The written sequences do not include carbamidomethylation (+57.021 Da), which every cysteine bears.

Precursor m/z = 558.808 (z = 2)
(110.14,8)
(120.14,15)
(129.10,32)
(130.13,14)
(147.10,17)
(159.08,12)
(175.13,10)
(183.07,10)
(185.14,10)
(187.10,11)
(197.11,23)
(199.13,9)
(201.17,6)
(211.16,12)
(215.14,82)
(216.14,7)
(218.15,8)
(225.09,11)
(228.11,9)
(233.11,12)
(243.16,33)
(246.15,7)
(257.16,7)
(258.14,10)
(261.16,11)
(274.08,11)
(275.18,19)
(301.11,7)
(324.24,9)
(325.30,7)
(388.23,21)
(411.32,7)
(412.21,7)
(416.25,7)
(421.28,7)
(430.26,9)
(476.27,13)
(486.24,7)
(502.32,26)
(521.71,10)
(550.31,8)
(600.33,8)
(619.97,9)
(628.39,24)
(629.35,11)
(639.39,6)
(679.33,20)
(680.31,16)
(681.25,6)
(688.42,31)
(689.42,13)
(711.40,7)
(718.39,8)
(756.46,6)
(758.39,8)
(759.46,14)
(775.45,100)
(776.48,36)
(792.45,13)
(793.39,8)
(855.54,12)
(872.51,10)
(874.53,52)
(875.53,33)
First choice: EIVSWNIQK - 99%
Chemical formula: C51H81N13O15 | Theoretical neutral mass: 1115.5975 Da | Intensity explained: 57% | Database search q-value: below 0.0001 | Species: Nitrosopumilus maritimus | Residues the ladder does not order: E1-I2
Marked peaks: y6 775.45, a2 215.14, y7 874.53, y6 M+1 776.48, b2 243.16, y7 M+1 875.53, y1-H2O 129.10, y5 688.42, y4 502.32, y3 388.23, y2 275.18, y1 147.10, y5 M+1 689.42, W immonium 159.08, b2-H2O 225.09, y2-NH3 258.14, b3-H2O 324.24, y6-NH3 758.39, y2-H2O 257.16, b4-NH3 412.21, b6-H2O 711.40, b4-H2O 411.32

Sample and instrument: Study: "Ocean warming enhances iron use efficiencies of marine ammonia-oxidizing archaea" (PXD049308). Sample organism: Nitrosopumilus maritimus SCM1. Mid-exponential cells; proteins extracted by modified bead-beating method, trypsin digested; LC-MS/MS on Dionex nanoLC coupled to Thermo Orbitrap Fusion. Sample details: strain: SCM1; material: whole cells; medium: trace metal clean medium with 1 mM ammonia. Enzyme used for proteolysis: trypsin. Analysis was carried out on Orbitrap Fusion. MS2 resolution: low (0.5 m/z tolerance).